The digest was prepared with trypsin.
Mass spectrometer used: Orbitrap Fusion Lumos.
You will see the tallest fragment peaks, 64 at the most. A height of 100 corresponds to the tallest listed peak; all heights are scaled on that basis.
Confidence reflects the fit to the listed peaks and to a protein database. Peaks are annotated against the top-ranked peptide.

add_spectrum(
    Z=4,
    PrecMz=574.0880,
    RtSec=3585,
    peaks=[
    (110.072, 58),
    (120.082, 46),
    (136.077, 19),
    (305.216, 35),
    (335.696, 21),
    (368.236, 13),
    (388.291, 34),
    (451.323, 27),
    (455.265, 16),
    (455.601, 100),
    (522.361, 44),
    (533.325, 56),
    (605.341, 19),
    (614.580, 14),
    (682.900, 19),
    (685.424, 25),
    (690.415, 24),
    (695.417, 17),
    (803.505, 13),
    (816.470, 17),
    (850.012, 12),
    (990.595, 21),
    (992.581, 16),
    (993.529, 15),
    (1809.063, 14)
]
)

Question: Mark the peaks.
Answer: y(1) at 451.323, y(2) at 522.361, y(3) at 685.424, y(4) at 816.470, b(2) at 533.325, b(3)^2+ at 335.696, b(4)^3+ at 368.236, b(6)^2+ at 682.900, b(6)^3+ at 455.601, Imm-H at 110.072, Imm-F at 120.082, Imm-Y at 136.077, tag ion at 305.216

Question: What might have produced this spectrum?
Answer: (+304.21)-LDHK(+304.21)FDLMYAK(+304.21), 0.99

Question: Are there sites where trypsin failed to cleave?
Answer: missed=1; after K4.

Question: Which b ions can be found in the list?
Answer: b2, b3, b4 and b6.

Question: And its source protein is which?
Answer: Tubulin alpha chain-like 3 (Tubal3, Q3UX10), residues 398 to 408 (other genes whose proteins hold it: 7).